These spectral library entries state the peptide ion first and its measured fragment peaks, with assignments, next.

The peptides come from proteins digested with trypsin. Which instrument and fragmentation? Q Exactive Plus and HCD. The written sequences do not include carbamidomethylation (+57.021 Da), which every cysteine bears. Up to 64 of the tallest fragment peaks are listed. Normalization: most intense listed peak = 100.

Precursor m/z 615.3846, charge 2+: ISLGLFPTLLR
86.097 100 L/I immonium
92.858 1
92.863 1
101.071 1
110.071 6
115.087 2
116.071 2
120.081 23 F immonium
129.102 3
130.065 2
130.098 1
132.102 3
136.075 9
141.102 2
143.118 5 internal LG-CO
155.082 1
155.118 3
158.092 4 y1-NH3
159.091 4
163.111 1
169.133 10
171.113 4 internal LG
173.128 14 a2
175.119 15 y1
183.113 4 b2-H2O
197.129 6 internal TL-H2O
199.108 1 internal PT
201.123 16 b2
215.138 1 internal TL
217.132 1
219.172 2
233.165 2
239.175 2
258.145 7 internal SLG
269.185 2
284.196 6 internal LGL
288.203 4 y2
294.181 1 internal PTL-H2O
296.197 3 b3-H2O
312.192 3 internal PTL
325.224 1
326.206 1
343.232 3 a4
353.217 5 b4-H2O
371.229 2 b4
502.339 1 y4
582.359 3 y5-NH3
599.387 28 y5
662.342 2
666.795 1
675.802 1
724.331 1
729.427 1 y6-NH3
746.457 19 y6
825.898 1
859.536 5 y7
916.560 23 y8
953.613 1
1024.802 1
1029.640 4 y9
1116.675 2 y10
Estimated probability: 0.99

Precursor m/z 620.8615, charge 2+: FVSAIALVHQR
86.097 41 L/I immonium
92.858 3
92.863 3
99.915 2
102.055 3
104.053 2
107.966 3
110.071 19 H immonium
115.087 2
120.074 3
120.081 100 F immonium
129.102 16
130.064 2
131.081 2 internal SA-CO
134.685 2
135.003 3
136.075 16
143.426 2
147.113 8
157.133 8
159.077 3 internal SA
159.091 8
166.061 3
169.133 2
175.119 19 y1
197.128 2
199.180 3
200.139 2
219.149 50 a2
226.117 2
240.134 3
247.144 17 b2
249.159 2
271.861 2
272.161 4 internal SAI
303.176 2 y2
316.165 8 b3-H2O
334.175 9 b3
343.198 3 internal SAIA
365.104 4
387.201 4 b4-H2O
388.214 2
440.235 4 y3
482.849 2
497.793 3 y9++
539.305 9 y4
652.386 12 y5
723.423 24 y6
836.504 12 y7
907.540 5 y8
994.576 29 y9
1174.356 3
Estimated probability: 0.99

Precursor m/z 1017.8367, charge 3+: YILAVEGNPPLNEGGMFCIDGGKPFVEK
211.144 6 internal PL
217.133 11 internal PF-CO
227.175 8 internal IL
229.118 11 internal VE
239.175 6
240.134 5
245.128 28 internal PF
246.128 7
249.159 100 a2
258.145 11 y2-H2O
263.138 5
275.174 5
276.154 11 y2
277.154 81 b2
283.104 10 internal EGN-H2O
284.196 14 internal LAV
286.139 5 internal VEG
298.212 12 internal ILA
300.155 6 internal AVE
301.114 10 internal EGN
303.170 6
308.196 15 internal PPL
325.186 7 internal PLN
334.175 5
344.197 17 internal PFV
348.191 12
372.225 11 b3-H2O
375.224 13 y3
381.140 5
390.238 41 b3
416.255 5
419.265 6
422.241 19 y8-H2O++
433.279 7 a4
447.260 10
461.276 21 b4
473.237 11 internal PFVE
523.287 5
551.284 17 internal PPLNE
560.344 5 b5
586.343 7
619.344 74 y5
701.362 5
715.372 5
796.368 7
861.480 28 y8
943.423 7
976.510 12 y9
1048.000 5 y19++
1087.515 6 y20-H2O++
1088.013 11 y20-NH3++
1089.574 5
1096.528 58 y20++
1103.480 5
1249.627 6 y11
1331.578 17
1396.684 5 y12
1397.694 6 y12 13C
1573.731 10
1574.721 10
1575.703 4
1641.792 8 y15
1642.769 6
2094.967 4
Estimated probability: 0.99

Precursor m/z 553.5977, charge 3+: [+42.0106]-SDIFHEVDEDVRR
115.087 5
120.081 51 F immonium
129.102 19
130.050 5 b1
130.086 5
136.076 36
143.118 4
147.113 5
158.093 6 y1-NH3
159.092 5
166.061 15
167.056 16
168.056 5
169.053 10
169.097 5
175.119 100 y1
183.113 5
199.181 4
201.124 38
215.648 48 y3++
221.085 6
222.085 7
223.064 4
223.083 4
223.155 7
225.043 20
227.041 14
227.066 39 b2-H2O
228.041 5
229.119 11
233.165 6
239.094 31
239.116 7
239.151 6
241.092 42
242.093 22
245.077 6 b2
249.099 6
251.150 6
257.140 5
267.108 26
274.187 15
285.135 39
298.102 4
299.063 5
301.058 14
312.156 4
330.164 14 a3
337.684 6 y5++
348.166 4 internal HEV-H2O
358.161 7 b3
366.177 6 internal HEV
413.260 4 y3-NH3
414.178 13 internal FHE
430.288 5 y3
481.209 6
509.248 5 y8++
577.784 12 y9++
651.315 7 y10++
668.666 4
771.364 4
1000.473 4 y8-NH3
1057.864 4
1312.306 4
Estimated probability: 0.99

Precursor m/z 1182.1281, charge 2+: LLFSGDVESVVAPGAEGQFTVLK
187.108 6 internal SV
199.181 23 a2
201.123 7 internal TV
207.113 6 internal FS-CO
226.118 7 internal APG
227.176 36 b2
229.118 10 internal VE
235.107 14 internal FS
260.088 17 internal SGD
260.197 12 y2
261.160 6 internal LF
281.223 6
282.181 7
298.140 6
330.183 9
331.160 8
341.146 9
355.161 26 internal PGAE
359.156 9 internal SGDV
374.244 7 b3
395.265 10
407.156 35 internal FSGD
412.184 5 internal PGAEG
429.208 8
460.312 10 y4
468.245 6
470.189 8
472.241 6
488.200 12
506.227 7
520.237 8
540.240 19 internal PGAEGQ
601.289 6
607.378 11 y5
611.282 6
615.317 8 b6-H2O
619.307 7
633.320 12 b6
635.266 9
659.318 8
687.300 13
714.375 7 b7-H2O
732.399 7 b7
770.349 15
771.340 8
788.358 10
792.463 19 y7
859.424 6
869.420 13
887.430 11
921.506 7 y8
958.459 7
1000.509 12
1029.533 6 b10-H2O
1049.566 8 y10
1071.551 6
1128.603 6 b11-H2O
1129.601 8 y11-NH3
1146.615 100 b11
1217.652 45 b12
1316.722 32 y13
1415.775 6 y14
1502.827 13 y15
1631.877 9 y16
Estimated probability: 0.99